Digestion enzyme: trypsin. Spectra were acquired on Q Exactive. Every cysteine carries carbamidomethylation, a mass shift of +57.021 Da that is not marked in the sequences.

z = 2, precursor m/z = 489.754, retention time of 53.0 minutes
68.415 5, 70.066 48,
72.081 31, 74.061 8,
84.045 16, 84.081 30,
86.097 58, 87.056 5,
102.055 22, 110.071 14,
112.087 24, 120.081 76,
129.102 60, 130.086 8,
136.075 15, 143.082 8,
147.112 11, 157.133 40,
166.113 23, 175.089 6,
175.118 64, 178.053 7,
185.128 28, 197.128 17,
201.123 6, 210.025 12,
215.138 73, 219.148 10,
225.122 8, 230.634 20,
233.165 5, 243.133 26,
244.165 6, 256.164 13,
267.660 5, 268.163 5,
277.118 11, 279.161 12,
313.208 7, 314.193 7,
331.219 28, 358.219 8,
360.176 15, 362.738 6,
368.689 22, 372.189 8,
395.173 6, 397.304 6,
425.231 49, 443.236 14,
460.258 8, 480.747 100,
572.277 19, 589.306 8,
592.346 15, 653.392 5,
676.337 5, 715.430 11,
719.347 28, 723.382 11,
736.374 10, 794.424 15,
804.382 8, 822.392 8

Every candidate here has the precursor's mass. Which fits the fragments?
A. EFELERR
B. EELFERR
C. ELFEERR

Answer: C (ELFEERR). Totals of matched b and y ions: 6 for A, 5 for B and 9 for C.

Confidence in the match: 99%
Fragment ions: 480.747 [prec-H2O++] | 120.081 [immonium F] | 215.138 [a2] | 175.118 [y1] | 86.097 [immonium L/I] | 425.231 [y6++] | 331.219 [y2] | 719.347 [y5-NH3] | 243.133 [b2] | 112.087 [immonium R-NH3] | 102.055 [a1] | 368.689 [y5++] | 572.277 [y4-NH3] | 84.045 [immonium E-H2O] | 360.176 [y5-NH3++] | 443.236 [y3-NH3] | 277.118 [int(FE)] | 736.374 [y5] | 372.189 [b3-H2O] | 804.382 [b6] | 225.122 [b2-H2O] | 589.306 [y4] | 460.258 [y3] | 314.193 [y2-NH3] | 313.208 [y2-H2O]